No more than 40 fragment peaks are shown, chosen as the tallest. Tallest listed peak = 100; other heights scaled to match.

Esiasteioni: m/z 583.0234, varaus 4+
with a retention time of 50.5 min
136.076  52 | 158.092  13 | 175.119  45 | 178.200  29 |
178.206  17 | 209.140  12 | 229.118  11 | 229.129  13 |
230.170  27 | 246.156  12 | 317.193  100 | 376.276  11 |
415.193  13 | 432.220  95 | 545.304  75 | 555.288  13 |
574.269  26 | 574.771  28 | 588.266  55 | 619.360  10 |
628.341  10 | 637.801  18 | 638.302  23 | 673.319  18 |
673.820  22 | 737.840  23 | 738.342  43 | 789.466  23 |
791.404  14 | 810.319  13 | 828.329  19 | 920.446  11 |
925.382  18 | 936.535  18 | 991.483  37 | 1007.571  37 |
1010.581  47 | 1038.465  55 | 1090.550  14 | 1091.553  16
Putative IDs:
  LDNC(cam)HSTPLHVAEYM(ox)LDAAR	99%
Elemental formula: C98H153N29O33S2; Monoisotopic mass: 2328.0627 Da; Share of listed intensity explained: 70%; Source protein: Glycogen debranching enzyme (Agl, F8VPN4); Protein's organism: Mus musculus; Measured neutral mass: 2328.064 Da
Annotated peaks: 175.119 (y1) | 246.156 (y2) | 317.193 (y3) | 432.220 (y4) | 545.304 (y5) | 229.118 (b2) | 828.329 (b7) | 925.382 (b8) | 1038.465 (b9) | 588.266 (b10(2+)) | 637.801 (b11(2+)) | 673.319 (b12(2+)) | 737.840 (b13(2+)) | 158.092 (y1-17) | 229.129 (y2-17) | 415.193 (y4-17) | 628.341 (y6-64) | 791.404 (y7-64) | 920.446 (y8-64) | 991.483 (y9-64) | 1090.550 (y10-64) | 810.319 (b7-18) | 136.076 (imm(Y)) | 638.302 (b11(2+) isotope) | 673.820 (b12(2+) isotope) | 1091.553 (y10-64 isotope)

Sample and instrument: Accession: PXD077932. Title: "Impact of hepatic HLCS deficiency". Organism: Mus musculus. The sample: run type: fraction series; material: liver; genotype: Hlcs floxed; time: 24 h fasted; tmt mix: eGFP-injected control and iCre-injected Hlcs liver knockout; fraction: 9. Cleaved with trypsin. The instrument was Orbitrap Fusion Lumos, and the fragmentation method was HCD.